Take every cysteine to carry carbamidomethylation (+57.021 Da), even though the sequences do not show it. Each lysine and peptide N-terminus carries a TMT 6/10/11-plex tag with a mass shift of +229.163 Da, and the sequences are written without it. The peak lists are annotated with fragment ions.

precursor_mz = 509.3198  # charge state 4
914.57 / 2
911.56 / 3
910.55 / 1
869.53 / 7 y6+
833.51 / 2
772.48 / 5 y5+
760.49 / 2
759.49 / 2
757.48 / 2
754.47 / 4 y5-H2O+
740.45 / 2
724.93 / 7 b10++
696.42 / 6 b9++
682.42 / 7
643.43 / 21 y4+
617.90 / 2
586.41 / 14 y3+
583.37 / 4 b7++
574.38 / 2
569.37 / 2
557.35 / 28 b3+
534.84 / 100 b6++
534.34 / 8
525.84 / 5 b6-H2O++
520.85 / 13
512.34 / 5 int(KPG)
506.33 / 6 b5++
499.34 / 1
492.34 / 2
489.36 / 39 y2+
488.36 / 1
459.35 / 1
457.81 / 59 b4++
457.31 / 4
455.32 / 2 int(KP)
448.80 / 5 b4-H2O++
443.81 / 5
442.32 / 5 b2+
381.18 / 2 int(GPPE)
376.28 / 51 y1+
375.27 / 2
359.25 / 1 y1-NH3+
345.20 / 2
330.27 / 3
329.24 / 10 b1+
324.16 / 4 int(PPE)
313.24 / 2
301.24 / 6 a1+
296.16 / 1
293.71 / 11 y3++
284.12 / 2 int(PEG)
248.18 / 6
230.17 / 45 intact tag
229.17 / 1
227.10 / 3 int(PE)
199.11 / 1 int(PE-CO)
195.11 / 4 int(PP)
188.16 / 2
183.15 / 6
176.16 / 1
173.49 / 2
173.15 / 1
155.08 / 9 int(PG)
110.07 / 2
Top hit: VLDKPGPPEGPLK, probability 0.99
Modified residues: only the fixed ones | Monoisotopic mass: 2033.2493 Da | Error: +0.4 ppm | Cleavages seen: 12 of 12 | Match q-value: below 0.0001 | Residues the ladder does not order: none

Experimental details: The sample is from Sus scrofa domesticus. Sample conditions: strain: Large White; material: myocardial tissue. Digestion: trypsin. These are HCD spectra acquired on Orbitrap Fusion.